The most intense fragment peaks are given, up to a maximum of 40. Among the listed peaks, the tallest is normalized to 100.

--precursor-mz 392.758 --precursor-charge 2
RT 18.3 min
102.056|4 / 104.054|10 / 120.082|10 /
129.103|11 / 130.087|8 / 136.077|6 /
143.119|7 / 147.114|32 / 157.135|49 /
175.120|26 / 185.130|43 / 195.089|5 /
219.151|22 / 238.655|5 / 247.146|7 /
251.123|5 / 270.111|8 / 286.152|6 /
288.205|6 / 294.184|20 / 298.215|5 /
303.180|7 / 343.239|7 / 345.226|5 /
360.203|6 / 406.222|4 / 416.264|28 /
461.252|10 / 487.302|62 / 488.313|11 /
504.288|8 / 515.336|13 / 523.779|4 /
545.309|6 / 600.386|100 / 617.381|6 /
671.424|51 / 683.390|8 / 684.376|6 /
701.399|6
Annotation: {"157.135": "a2", "175.120": "y1", "185.130": "b2", "286.152": "y2-NH3", "298.215": "b3", "303.180": "y2", "416.264": "y3", "487.302": "y4", "600.386": "y5", "671.424": "y6"}
Hits: {"IALAIQR": "75%", "LALALQR": "20%"}
Neutral mass: 783.501 Da

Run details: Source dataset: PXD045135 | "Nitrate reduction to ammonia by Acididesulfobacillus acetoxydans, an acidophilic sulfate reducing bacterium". Organism: Acididesulfobacillus acetoxydans. Sample details: strain: DSM 29876; material: cells; medium: anoxic basal medium with glycerol and yeast extract; time: mid-exponential phase; treatment: nitrate as electron acceptor (20 mM nitrate). Proteins were proteolysed with trypsin. MS2 spectra: HCD, acquired on Orbitrap Exploris 480.